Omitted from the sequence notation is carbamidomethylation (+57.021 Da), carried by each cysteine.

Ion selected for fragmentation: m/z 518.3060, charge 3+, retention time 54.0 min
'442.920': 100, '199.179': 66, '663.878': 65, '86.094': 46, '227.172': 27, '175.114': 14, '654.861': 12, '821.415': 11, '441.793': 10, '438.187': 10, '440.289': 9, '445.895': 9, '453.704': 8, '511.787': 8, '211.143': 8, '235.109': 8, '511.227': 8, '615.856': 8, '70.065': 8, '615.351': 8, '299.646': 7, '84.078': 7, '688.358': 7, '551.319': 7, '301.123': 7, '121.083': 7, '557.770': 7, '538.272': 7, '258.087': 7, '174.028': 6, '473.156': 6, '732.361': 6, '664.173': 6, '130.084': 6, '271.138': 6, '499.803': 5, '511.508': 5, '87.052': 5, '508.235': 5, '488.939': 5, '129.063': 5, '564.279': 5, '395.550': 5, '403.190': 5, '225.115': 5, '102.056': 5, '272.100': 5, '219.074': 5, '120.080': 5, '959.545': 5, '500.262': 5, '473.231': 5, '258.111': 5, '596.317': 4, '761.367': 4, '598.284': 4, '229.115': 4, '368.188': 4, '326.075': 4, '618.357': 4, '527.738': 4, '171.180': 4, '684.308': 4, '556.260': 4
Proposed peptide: ILPGAAATEIELAKR (prob. 0.90)
Mods: none
Molecular formula: C69H121N19O21
Calculated mass: 1551.8984 Da
Mass error: -1.5 ppm
Bond coverage: 4 of 14
Source protein: CCT-theta (L484_025149, W9RAQ1)
Protein positions: 406-420
Stretches of unproven order: G4-A5, T8-R15
Marked peaks: 442.92 y13+++, 199.18 a2+, 663.88 y13++, 86.09 L/I immonium, 227.17 b2+, 654.86 y13-H2O++, 615.86 y12++ 13C, 70.07 P immonium, 615.35 y12++, 551.32 y10++, 102.06 E immonium, 959.55 y8+

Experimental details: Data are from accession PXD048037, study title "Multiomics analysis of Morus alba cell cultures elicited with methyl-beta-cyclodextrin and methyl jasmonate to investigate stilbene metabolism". Species: Morus alba. The sample: material: suspension culture cells; extract: total protein, phenol extraction, tryptic digest; time: 24 h. Enzyme: trypsin. Run on 6550 iFunnel Q-TOF LC/MS, fragmented with CID.